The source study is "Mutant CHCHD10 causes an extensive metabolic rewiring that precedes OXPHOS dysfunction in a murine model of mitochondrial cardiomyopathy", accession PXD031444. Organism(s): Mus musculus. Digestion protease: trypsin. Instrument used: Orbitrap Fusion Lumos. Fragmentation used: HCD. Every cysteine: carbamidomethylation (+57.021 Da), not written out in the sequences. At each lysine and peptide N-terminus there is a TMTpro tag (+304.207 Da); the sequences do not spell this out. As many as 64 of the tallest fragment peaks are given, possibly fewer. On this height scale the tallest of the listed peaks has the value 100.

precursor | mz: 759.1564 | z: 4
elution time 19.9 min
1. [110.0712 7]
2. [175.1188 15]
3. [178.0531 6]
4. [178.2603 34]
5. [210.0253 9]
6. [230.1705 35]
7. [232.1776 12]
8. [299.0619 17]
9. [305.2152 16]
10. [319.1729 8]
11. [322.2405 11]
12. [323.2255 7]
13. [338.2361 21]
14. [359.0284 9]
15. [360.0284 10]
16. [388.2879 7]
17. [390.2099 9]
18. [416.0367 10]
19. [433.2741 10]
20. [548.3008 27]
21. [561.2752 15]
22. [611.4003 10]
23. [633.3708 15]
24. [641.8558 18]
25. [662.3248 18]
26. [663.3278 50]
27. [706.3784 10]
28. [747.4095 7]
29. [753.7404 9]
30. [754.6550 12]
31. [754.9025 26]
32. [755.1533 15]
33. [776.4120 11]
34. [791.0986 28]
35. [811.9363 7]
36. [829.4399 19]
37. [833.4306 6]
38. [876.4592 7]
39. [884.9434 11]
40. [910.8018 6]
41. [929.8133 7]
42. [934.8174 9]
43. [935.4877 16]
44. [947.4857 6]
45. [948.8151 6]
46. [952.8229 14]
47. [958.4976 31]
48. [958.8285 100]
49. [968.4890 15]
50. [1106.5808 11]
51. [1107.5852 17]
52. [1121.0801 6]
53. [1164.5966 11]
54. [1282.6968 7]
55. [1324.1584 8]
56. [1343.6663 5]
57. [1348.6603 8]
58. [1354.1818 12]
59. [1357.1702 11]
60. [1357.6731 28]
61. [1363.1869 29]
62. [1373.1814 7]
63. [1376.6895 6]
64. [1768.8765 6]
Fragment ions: y1+ at 175.1188, tag ion at 305.2152, y3+ at 319.1729, y4+ at 390.2099, b1+ at 433.2741, b2+ at 548.3008, y6+ at 561.2752, b6++ at 633.3708, y10++ at 641.8558, y7+ at 662.3248, b3+ at 663.3278, y11++ at 706.3784, b9++ at 747.4095, prec-H2O++++ at 754.6550, prec-NH3++++ at 754.9025, prec-NH3++++ isotope at 755.1533, b4+ at 776.4120, y18+++ at 791.0986, b10++ at 811.9363, y19+++ at 829.4399, b5+ at 833.4306, b11++ at 876.4592, y15++ at 884.9434, y10+ at 1282.6968, y15+ at 1768.8765
Assignment: QDDLGKGGNEESTKTGNAGSR, secure
Mods: only the fixed ones
Calculated mass: 3032.5945 Da
Mass error: +0.7 ppm
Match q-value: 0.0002
Organism: Mus musculus